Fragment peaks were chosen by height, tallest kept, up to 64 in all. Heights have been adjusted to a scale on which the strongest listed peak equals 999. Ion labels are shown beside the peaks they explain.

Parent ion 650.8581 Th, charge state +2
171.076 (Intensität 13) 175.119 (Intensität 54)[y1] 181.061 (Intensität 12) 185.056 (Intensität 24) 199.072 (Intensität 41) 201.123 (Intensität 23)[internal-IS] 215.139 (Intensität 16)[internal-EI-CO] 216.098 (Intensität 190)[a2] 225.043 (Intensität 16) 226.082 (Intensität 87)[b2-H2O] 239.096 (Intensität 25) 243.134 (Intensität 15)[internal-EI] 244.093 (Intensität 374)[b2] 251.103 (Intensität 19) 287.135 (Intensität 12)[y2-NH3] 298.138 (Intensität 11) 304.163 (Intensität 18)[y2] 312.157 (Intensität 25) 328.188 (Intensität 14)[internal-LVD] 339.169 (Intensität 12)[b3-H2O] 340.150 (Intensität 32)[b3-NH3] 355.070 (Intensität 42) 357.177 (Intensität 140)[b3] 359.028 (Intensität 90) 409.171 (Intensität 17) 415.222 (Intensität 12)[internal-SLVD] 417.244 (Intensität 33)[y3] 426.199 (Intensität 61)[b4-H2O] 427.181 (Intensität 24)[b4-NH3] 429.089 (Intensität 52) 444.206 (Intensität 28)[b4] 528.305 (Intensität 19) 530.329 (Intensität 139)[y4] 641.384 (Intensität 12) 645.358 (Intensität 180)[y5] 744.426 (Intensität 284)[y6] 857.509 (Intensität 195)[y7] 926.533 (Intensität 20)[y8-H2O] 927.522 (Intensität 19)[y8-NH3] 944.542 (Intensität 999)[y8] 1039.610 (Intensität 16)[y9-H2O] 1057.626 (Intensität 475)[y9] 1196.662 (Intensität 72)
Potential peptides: {"NEISLVDLIER": 0.99}
Calculated monoisotopic mass: 1299.7034 Da
Precursor mass error: -1.4 ppm
Backbone bonds with an ion: 9 of 10
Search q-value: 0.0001
Measured neutral mass: 1299.702 Da

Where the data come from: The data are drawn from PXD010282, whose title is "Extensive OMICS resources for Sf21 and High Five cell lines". Species in the dataset: Spodoptera frugiperda and Trichoplusia ni. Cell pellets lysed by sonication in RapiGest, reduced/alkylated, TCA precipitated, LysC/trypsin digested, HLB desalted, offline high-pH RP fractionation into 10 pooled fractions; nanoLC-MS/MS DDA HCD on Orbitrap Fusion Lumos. Sample conditions: strain: High Five; material: cells; extract: tryptic peptides, high pH reversed-phase prefractionated; method: MaxQuant Andromeda peak list, HCD FTMS. Cleavage enzyme: trypsin. The peak lists were processed by MaxQuant, which moves fragments of known charge to their 1+ m/z.